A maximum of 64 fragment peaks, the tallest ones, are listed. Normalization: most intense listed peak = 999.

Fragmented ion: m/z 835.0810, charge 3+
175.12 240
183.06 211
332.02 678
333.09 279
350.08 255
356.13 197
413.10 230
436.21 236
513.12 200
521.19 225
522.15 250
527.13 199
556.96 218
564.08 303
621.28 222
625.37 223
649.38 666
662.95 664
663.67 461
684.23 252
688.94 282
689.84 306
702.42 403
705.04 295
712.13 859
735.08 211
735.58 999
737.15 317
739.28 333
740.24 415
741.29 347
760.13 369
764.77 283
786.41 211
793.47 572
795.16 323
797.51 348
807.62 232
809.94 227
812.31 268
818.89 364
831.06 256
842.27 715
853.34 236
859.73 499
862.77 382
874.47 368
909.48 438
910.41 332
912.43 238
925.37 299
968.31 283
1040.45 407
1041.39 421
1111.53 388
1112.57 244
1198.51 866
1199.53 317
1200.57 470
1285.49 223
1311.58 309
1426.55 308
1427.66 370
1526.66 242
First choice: DSFANTANGVVDISAMGITHN(deam)LVR
Confidence: 65%
Other candidates: DSFANTAN(deam)GVVDISAMGITHNLVR 10%
Measured neutral mass: 2502.221 Da
Peak identities, assuming the first:
175.12 → y(1)
332.02 → b(3)-H2O
350.08 → b(3)
521.19 → y(9)++
556.96 → y(10)++
621.28 → y(5)-H2O
740.24 → y(6)
797.51 → b(16)++
842.27 → y(16)++
853.34 → y(7)
925.37 → y(18)-H2O++
1041.39 → y(9)
1427.66 → y(13)
1526.66 → y(14)

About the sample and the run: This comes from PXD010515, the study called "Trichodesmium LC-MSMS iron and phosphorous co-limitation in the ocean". The sample material stems from Trichodesmium erythraeum IMS101. Proteolysis: trypsin. Measurements were performed with Orbitrap Fusion as the instrument. Fragments were measured at unit resolution, so match them within 0.5 m/z.